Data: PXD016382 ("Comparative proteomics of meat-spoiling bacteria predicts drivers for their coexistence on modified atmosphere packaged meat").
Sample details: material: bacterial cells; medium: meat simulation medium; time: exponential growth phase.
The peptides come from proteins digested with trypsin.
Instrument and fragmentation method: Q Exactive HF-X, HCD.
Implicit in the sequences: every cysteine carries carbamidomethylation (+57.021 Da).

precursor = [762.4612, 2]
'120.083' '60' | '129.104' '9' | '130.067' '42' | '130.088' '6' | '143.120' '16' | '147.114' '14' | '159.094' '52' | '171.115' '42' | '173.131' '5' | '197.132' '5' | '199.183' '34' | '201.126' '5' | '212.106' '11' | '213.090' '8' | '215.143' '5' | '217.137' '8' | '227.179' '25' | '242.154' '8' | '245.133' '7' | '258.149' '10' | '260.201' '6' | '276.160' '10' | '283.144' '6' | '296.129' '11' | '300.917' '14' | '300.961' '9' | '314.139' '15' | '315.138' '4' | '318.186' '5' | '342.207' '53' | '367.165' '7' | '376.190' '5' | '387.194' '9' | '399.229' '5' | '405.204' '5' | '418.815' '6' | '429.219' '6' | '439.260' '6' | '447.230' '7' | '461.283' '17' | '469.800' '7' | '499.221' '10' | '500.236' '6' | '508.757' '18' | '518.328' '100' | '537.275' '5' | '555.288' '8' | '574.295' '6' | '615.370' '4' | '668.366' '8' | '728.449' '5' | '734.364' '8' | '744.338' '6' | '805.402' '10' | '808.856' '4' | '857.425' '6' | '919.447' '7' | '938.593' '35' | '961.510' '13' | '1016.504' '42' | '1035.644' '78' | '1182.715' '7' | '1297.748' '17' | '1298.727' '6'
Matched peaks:
mz,ion
615.370,y5
728.449,y6 +L
938.593,y8 +PL
469.800,y8++
1035.644,y9 +P
518.328,y9++
1182.715,y10 +F
1297.748,y11 +D
227.179,b2 +IL
342.207,b3 +D
461.283,y8-NH3++
199.183,a2
217.137,internal-FP-CO
245.133,internal-FP
376.190,internal-LDF
120.083,immonium F
Putative peptide: ILDFPPLLNLNVR
Est. probability: 90%
Could also be: -
Modified residues: none; Molecular formula: C72H118N18O18; Share of listed intensity explained: 46%; Source protein: ROK family protein (MX635_07115, A0AAW8R8Y7); Observed mass: 1522.908 Da